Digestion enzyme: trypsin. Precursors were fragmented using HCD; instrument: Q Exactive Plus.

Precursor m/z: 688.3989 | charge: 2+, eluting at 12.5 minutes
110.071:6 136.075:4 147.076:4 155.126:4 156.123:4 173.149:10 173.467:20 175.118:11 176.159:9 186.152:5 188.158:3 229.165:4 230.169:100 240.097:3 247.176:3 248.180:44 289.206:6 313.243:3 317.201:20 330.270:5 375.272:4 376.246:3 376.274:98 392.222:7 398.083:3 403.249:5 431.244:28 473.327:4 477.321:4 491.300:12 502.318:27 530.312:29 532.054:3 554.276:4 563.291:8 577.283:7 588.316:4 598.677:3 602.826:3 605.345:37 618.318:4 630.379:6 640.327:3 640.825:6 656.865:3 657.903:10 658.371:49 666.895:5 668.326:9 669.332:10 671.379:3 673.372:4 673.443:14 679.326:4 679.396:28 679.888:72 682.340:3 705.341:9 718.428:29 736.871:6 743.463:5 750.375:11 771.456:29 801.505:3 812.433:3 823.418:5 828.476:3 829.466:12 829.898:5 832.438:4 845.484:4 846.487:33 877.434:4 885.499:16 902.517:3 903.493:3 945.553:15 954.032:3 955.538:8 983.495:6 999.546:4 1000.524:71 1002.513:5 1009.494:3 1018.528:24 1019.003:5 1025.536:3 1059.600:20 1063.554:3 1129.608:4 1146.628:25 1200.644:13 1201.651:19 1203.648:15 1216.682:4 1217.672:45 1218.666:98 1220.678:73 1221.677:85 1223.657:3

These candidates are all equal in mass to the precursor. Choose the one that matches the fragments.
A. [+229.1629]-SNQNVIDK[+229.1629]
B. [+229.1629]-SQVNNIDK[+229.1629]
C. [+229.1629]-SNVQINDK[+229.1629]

C ([+229.1629]-SNVQINDK[+229.1629]). Per candidate, the matched b and y ions number 9 for A, 9 for B and 14 for C.

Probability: 99%
Peaks accounted for:
- 376.274: y1
- 491.300: y2
- 605.345: y3
- 718.428: y4
- 846.487: y5
- 945.553: y6
- 1059.600: y7
- 317.201: b1
- 431.244: b2
- 530.312: b3
- 658.371: b4
- 771.456: b5
- 885.499: b6
- 1000.524: b7
- 588.316: y3-NH3
- 828.476: y5-H2O
- 829.466: y5-NH3
- 983.495: b7-NH3
- 289.206: a1
- 403.249: a2
- 502.318: a3
- 630.379: a4
- 743.463: a5
- 679.396: precursor-H2O^2
- 679.888: precursor-NH3^2
- 230.169: whole tag